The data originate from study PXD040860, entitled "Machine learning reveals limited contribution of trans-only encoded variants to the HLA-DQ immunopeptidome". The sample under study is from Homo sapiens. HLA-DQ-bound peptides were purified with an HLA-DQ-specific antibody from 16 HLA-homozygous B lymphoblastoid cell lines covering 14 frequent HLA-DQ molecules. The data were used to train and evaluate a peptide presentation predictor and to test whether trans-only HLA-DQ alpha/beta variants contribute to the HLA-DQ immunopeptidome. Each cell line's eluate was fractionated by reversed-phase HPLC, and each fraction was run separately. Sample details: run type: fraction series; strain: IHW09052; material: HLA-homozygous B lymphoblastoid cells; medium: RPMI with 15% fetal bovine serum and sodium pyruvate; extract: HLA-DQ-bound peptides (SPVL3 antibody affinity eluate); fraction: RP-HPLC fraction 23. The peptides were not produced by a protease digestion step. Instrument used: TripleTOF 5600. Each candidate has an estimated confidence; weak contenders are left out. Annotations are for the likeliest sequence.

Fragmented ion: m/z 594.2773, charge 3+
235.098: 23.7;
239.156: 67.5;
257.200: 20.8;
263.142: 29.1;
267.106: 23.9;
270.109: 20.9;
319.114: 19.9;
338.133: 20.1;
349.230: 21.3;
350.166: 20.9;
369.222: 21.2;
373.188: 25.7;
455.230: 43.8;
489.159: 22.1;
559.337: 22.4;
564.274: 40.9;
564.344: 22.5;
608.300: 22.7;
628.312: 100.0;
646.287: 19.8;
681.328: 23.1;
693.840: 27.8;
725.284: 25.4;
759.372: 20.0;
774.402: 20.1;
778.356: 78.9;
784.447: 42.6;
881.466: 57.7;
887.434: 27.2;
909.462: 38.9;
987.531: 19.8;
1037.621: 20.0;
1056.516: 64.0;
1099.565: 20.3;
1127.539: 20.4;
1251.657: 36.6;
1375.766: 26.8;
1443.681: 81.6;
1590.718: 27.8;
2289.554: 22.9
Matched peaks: y3 +FDG = 338.133, y7 = 725.284, b8 = 909.462, b8^2 = 455.230, b9 +F = 1056.516, b10 +A = 1127.539, b10^2 = 564.274, b11^2 +Q = 628.312, b12^2 +M = 693.840, b13 +G = 1443.681, b14 +F = 1590.718, b7-18 = 778.356, a10 = 1099.565
Leading candidate: HSREQASLFAQMGFDG
Estimated confidence: 90%
Not ruled out: nothing close
PTMs: none
Theoretical neutral mass: 1779.7999 Da
Error: +5.7 ppm
Matched intensity: 45%
Protein's organism: Homo sapiens